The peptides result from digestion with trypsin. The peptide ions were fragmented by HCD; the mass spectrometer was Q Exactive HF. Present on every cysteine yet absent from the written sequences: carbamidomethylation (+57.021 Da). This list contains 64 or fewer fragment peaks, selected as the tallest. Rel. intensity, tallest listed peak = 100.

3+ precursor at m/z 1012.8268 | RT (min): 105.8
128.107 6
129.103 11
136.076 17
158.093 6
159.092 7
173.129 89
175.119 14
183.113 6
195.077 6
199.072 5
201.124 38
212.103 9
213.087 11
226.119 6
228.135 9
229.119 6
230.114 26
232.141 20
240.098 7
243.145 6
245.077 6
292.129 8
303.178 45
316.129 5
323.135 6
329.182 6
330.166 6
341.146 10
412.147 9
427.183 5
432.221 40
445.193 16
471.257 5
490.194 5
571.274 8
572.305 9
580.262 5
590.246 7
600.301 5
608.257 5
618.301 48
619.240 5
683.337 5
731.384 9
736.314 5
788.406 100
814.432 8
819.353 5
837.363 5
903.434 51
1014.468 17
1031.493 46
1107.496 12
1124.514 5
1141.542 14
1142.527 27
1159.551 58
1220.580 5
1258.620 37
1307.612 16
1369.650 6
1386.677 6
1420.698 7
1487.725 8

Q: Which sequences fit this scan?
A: TVEDYQTLNKDIETQVQQDGLWEAGR
ID confidence: near certain

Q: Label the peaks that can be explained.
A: 136.076 [Y immonium] | 158.093 [y(1)-NH3] | 159.092 [W immonium] | 173.129 [a(2)] | 175.119 [y(1)] | 183.113 [b(2)-H2O] | 201.124 [b(2)] | 212.103 [internal QT-H2O] | 228.135 [internal LN] | 229.119 [internal VE] | 230.114 [internal QT] | 232.141 [y(2)] | 243.145 [internal NK] | 245.077 [internal ED] | 292.129 [internal YQ] | 303.178 [y(3)] | 316.129 [internal WE] | 329.182 [internal TLN] | 330.166 [b(3)] | 427.183 [b(4)-H2O] | 432.221 [y(4)] | 445.193 [b(4)] | 471.257 [internal LNKD] | 571.274 [y(10)-H2O^2] | 580.262 [a(5)] | 590.246 [b(5)-H2O] | 608.257 [b(5)] | 618.301 [y(5)] | 731.384 [y(6)] | 736.314 [b(6)] | 788.406 [y(7)] | 819.353 [b(7)-H2O] | 837.363 [b(7)] | 903.434 [y(8)] | 1014.468 [y(9)-NH3] | 1031.493 [y(9)] | 1141.542 [y(10)-H2O] | 1142.527 [y(10)-NH3] | 1159.551 [y(10)] | 1258.620 [y(11)] | 1307.612 [b(11)] | 1369.650 [y(12)-NH3] | 1386.677 [y(12)] | 1420.698 [b(12)] | 1487.725 [y(13)]

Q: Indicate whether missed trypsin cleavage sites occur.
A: 1, located after K10.

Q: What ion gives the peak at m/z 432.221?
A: m/z 432.221, ion y(4), the last 4 residues (EAGR), charge 1+.

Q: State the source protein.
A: GDH/6PGL endoplasmic bifunctional protein (H6pd, Q8CFX1), residues 110 to 135.

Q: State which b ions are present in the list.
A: b2, b3, b4, b5, b6, b7, b11 and b12.